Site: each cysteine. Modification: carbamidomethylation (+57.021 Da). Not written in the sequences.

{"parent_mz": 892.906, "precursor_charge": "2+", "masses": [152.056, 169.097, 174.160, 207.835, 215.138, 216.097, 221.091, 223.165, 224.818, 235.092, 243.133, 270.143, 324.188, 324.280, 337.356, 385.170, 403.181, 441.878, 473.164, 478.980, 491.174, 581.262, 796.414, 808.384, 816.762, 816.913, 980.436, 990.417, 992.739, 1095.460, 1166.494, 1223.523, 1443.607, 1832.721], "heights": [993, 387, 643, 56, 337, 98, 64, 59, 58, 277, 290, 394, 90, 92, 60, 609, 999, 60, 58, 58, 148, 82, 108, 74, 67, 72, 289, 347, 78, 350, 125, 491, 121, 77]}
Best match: ELVGYGAN(+0.98)GDNIYQDR (confidence 99%)
Mods: deamidation on N8 | Molecular formula: C76H113N21O29 | Calculated mass: 1783.8013 Da | Bond coverage: 8 of 15 | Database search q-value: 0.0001 | Organism: Caenorhabditis elegans | Residues the ladder does not order: E1-L2, G4-Y5, G9-D10, N11-I12, Y13-R16
Fragment ions:
1223.523 → y11
1095.460 → y9
215.138 → a2
243.133 → b2
980.436 → y8
1166.494 → y10
1443.607 → y13
324.188 → b3-H2O
581.262 → y4
808.384 → y6

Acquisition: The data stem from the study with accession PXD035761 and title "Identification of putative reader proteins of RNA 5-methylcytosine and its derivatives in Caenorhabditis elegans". The material is from Caenorhabditis elegans. Sample details: material: whole worm lysate, RNA bait pulldown; time: gravid adult; medium: NGM plates with E. coli HB101. The digestion used trypsin. The spectra were recorded on Q Exactive. The software merged each recognised isotope cluster into one peak at charge 1.